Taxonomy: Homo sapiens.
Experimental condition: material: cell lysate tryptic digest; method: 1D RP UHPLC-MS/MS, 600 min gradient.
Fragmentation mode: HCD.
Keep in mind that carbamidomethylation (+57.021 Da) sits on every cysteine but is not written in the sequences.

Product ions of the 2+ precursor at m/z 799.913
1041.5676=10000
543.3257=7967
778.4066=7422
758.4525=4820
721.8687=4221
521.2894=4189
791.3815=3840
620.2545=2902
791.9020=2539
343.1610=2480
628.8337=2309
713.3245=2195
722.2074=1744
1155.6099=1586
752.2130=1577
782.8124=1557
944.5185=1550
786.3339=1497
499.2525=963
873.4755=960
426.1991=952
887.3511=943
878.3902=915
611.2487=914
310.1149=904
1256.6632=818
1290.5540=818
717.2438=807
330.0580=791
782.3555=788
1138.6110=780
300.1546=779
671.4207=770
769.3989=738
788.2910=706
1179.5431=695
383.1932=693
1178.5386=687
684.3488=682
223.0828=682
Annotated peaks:
b(3)	343.16
b(4)-H2O	426.20
int PADSK	499.25
y(10)^2	521.29
y(5)	543.33
y(12)^2	628.83
y(6)	671.42
y(13)-H2O^2	684.35
y(14)^2	721.87
y(7)	758.45
y(8)	873.48
y(9)	944.52
y(10)	1041.57
y(11)	1155.61
y(12)	1256.66
Candidate peptides: {"[Carbamyl]-LGETNPADSKPGTIR": "near certain, 99%"}
Modified residues: carbamylation on the N-terminus | Molecular formula: C66H111N21O25 | Intensity explained: 54% | Order not fixed by the main ion series: G2-E3, P11-R15